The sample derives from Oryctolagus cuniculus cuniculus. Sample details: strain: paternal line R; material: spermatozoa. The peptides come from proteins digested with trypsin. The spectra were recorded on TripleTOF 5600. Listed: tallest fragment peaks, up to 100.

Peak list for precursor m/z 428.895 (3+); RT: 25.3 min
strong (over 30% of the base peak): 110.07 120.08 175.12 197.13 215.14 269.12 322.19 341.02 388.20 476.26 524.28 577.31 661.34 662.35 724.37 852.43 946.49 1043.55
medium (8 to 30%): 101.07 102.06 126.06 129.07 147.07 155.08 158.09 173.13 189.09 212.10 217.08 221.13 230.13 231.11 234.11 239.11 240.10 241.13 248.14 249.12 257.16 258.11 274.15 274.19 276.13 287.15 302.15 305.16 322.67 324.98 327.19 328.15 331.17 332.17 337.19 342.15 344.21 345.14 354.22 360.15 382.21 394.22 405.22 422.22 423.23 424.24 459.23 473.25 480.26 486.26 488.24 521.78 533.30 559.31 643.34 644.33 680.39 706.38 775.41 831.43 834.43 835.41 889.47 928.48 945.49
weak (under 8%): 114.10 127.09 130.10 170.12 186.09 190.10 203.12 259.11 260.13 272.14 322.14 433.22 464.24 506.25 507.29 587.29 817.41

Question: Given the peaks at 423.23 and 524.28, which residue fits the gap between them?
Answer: The interval measures 101.05 and matches threonine (T), residue mass 101.05.

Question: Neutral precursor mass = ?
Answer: Taking the proton mass 1.00728 off the m/z and then multiplying by 3 gives 1283.663 Da.

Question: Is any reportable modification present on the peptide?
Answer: No modifications to list.

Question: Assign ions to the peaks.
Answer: y1 = 175.12 | y2 = 322.19 | y3 = 423.23 | y4 = 524.28 | y5 = 661.34 | y5 2+ = 331.17 | y9 = 945.49 | y9 2+ = 473.25 | y10 2+ = 521.78 | y1-NH3 = 158.09 | y2-NH3 = 305.16 | y3-H2O = 405.22 | y3-H2O 2+ = 203.12 | y5-H2O = 643.34 | a1 = 102.06 | a2 = 215.14 | internal-PGG = 212.10 | internal-PGGG = 269.12 | internal-PGGGL = 382.21 | immonium H = 110.07 | immonium F = 120.08

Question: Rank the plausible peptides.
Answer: EIPGGGLHTTFR (secure)

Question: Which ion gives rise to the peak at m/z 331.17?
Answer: m/z 331.17 is identified as y5 2+, representing the last 5 residues (HTTFR), charge 2+.